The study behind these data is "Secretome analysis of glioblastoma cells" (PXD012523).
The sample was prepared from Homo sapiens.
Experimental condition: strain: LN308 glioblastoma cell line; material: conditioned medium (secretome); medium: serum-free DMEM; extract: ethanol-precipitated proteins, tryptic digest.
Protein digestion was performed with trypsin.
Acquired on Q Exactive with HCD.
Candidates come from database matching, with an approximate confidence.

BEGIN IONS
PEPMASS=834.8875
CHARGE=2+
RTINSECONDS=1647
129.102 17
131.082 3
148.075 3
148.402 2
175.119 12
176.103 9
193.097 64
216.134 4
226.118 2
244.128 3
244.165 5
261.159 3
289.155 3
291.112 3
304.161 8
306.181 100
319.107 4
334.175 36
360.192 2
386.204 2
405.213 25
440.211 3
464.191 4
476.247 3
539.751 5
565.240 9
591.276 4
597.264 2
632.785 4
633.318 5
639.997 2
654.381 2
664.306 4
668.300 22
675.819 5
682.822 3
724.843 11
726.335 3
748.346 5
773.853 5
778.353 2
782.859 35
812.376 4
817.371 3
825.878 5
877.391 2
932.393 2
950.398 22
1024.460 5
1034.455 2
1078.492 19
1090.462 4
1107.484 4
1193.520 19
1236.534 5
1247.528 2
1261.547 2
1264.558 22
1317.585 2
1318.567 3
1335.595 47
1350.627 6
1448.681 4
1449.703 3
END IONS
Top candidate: [+57.0215]-YLAADKDGNVTC[+57.0215]ER
Conf.: 0.80
Also possible: another sequence or form (prob. 0.20)
Fragment matches: {"306.181": "a2", "193.097": "a1", "1335.595": "y12", "334.175": "b2", "405.213": "b3", "668.300": "y12(2+)", "950.398": "y8", "1264.558": "y11", "1078.492": "y9", "1193.520": "y10", "175.119": "y1", "724.843": "y13(2+)", "565.240": "y4", "304.161": "y2", "539.751": "y9(2+)", "825.878": "precursor-H2O(2+)", "591.276": "b5", "664.306": "y5", "632.785": "y11(2+)", "216.134": "int. DK-CO", "464.191": "y3", "1448.681": "y13", "1318.567": "y12-NH3", "244.128": "int. DK", "817.371": "b7-NH3", "476.247": "b4", "597.264": "y10(2+)", "778.353": "y6", "932.393": "y8-H2O", "1317.585": "y12-H2O", "386.204": "int. AADK", "1247.528": "y11-NH3"}